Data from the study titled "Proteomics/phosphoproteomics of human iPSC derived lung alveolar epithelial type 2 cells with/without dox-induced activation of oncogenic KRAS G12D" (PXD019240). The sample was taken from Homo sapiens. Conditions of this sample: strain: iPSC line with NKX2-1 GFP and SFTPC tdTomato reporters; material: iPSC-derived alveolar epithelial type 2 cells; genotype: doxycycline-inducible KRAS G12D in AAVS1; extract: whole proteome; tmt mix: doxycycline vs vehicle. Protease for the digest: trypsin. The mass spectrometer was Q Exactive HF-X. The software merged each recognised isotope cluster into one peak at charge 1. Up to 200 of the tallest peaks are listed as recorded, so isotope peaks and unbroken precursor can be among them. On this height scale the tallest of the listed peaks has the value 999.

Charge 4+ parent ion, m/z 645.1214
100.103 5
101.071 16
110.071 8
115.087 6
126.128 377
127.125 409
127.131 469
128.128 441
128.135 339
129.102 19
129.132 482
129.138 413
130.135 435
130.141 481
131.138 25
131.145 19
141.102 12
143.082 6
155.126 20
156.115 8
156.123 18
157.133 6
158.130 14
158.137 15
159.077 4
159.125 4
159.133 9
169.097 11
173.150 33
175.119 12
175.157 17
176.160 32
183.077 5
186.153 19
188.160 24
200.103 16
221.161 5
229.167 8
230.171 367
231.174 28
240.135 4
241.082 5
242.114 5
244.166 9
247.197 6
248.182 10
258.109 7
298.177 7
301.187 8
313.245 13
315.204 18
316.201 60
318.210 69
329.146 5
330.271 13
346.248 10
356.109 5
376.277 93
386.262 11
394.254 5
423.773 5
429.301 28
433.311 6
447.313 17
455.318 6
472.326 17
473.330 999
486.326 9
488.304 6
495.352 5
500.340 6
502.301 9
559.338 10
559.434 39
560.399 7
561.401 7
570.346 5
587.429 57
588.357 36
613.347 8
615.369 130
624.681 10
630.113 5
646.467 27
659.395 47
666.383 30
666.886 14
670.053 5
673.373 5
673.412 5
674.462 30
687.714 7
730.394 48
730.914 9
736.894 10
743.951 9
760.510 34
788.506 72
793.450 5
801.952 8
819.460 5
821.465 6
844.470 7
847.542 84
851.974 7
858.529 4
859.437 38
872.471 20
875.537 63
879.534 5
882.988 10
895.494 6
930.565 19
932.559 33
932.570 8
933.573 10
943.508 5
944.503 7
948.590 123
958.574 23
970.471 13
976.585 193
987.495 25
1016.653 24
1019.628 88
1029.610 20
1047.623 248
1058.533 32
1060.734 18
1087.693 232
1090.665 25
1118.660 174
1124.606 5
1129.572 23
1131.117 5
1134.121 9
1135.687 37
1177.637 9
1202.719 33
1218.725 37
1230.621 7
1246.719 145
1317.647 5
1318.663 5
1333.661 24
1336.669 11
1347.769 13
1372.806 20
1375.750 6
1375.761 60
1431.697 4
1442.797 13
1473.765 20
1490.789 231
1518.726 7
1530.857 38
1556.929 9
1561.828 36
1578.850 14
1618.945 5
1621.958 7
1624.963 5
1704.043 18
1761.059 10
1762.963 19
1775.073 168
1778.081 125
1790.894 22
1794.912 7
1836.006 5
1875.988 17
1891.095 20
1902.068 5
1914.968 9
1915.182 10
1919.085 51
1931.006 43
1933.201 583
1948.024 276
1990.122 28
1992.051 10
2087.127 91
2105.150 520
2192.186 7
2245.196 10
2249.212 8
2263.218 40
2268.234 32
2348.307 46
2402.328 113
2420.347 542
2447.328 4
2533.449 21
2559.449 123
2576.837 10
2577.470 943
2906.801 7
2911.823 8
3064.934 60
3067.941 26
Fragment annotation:
* 376.277 = y(1) +K[TMT6plex]
* 473.330 = y(2) +P
* 588.357 = y(3) +D
* 659.395 = y(4) +A
* 1016.653 = y(5) +K[TMT6plex]
* 1087.693 = y(6) +A
* 1202.719 = y(7) +D
* 666.383 = y(8) 2+ +E
* 1530.857 = y(10) +AQ
* 851.974 = y(12) 2+ +TA
* 895.494 = y(13) 2+ +S
* 587.429 = b(1) +[TMT6plex]-K[TMT6plex]
* 674.462 = b(2) +S
* 788.506 = b(3) +N
* 875.537 = b(4) +S
* 976.585 = b(5) +T
* 1047.623 = b(6) +A
* 1118.660 = b(7) +A
* 1246.719 = b(8) +Q
* 1375.761 = b(9) +E
* 1490.789 = b(10) +D
* 1561.828 = b(11) +A
* 1919.085 = b(12) +K[TMT6plex]
* 1990.122 = b(13) +A
* 2105.150 = b(14) +D
* 455.318 = y(2)-H2O
* 570.346 = y(3)-H2O
* 1442.797 = y(9)-NH3
* 943.508 = y(14)-H2O 2+
* 958.574 = b(5)-H2O
* 1029.610 = b(6)-H2O
* 1473.765 = b(10)-NH3
* 736.894 = b(10)-H2O 2+
* 1902.068 = b(12)-NH3
* 2087.127 = b(14)-H2O
* 559.434 = a(1)
* 760.510 = a(3)
* 847.542 = a(4)
* 948.590 = a(5)
* 1019.628 = a(6)
* 1090.665 = a(7)
* 1218.725 = a(8)
* 1347.769 = a(9)
* 1891.095 = a(12)
* 2577.470 = precursor
* 115.087 = internal AA-CO
* 143.082 = internal AA
* 200.103 = internal AQ
* 258.109 = internal QE
* 329.146 = internal AQE
* 429.301 = internal AK[TMT6plex]
* 500.340 = internal AK[TMT6plex]A
* 615.369 = internal DAK[TMT6plex]A
* 673.373 = internal EDAK[TMT6plex]
* 101.071 = immonium Q
* 230.171 = tag ion
* 126.128 = tag reporter
* 127.125 = tag reporter
* 127.131 = tag reporter
* 128.128 = tag reporter
* 128.135 = tag reporter
* 129.132 = tag reporter
* 129.138 = tag reporter
* 130.135 = tag reporter
* 130.141 = tag reporter
* 131.138 = tag reporter
* 131.145 = tag reporter
* 231.174 = tag ion 13C
* 666.886 = y(8) 2+ 13C
Possible identities:
  [TMT6plex]-K[TMT6plex]SNSTAAQEDAK[TMT6plex]ADPK[TMT6plex] (confident, 99%)
Share of listed intensity explained: 72%; Protein match: Zinc finger protein 185 (ZNF185, O15231); Position in protein: 387-402; Organism: Homo sapiens